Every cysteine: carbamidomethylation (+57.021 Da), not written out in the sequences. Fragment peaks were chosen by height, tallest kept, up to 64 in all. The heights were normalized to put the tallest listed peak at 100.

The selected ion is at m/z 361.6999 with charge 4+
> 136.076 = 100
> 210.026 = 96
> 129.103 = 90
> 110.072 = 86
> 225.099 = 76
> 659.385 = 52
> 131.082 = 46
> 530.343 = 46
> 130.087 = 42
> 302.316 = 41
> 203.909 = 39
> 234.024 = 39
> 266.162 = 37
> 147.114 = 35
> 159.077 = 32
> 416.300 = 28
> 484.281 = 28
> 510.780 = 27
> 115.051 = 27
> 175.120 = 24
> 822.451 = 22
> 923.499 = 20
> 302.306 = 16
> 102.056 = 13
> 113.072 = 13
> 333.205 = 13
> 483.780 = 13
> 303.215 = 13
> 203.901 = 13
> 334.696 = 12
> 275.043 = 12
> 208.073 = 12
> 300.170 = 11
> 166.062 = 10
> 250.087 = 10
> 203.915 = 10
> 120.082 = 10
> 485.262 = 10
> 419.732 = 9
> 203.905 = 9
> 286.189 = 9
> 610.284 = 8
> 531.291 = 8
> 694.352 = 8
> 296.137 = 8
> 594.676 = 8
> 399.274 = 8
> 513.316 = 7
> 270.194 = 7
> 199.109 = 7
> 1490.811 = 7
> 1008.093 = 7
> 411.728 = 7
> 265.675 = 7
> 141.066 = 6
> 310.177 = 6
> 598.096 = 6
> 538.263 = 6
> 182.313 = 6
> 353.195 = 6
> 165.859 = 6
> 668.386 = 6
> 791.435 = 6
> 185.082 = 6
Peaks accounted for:
102.06: Imm-E
110.07: Imm-H
129.10: y1-H2O
130.09: y1-NH3
131.08: a2
136.08: Imm-Y
141.07: b2-H2O
147.11: y1
159.08: b2
199.11: internal PT
225.10: internal SH
265.68: y4²⁺
266.16: internal HK
270.19: internal LR
286.19: y2-NH3
296.14: b3
303.22: y2
353.20: internal SHK
399.27: y3-NH3
411.73: y6²⁺
416.30: y3
510.78: y8²⁺
513.32: y4-NH3
530.34: y4
659.39: y5
822.45: y6
923.50: y7
Assignment: ASHKPTYENLRK
Confidence: 0.99
Elemental formula: C63H102N20O19; Error: +5.2 ppm; Matched intensity: 59%; Backbone bonds with an ion: 10 of 11; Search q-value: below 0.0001; Protein: ADP-ribose glycohydrolase OARD1 (OARD1, Q1LZ74); Precursor neutral mass: 1442.770 Da

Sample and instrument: Sample source (organism): Bos taurus. Experimental condition: material: in vitro matured oocytes (pool of 200). The protein sample was treated with trypsin for digestion. These spectra were measured on Q Exactive.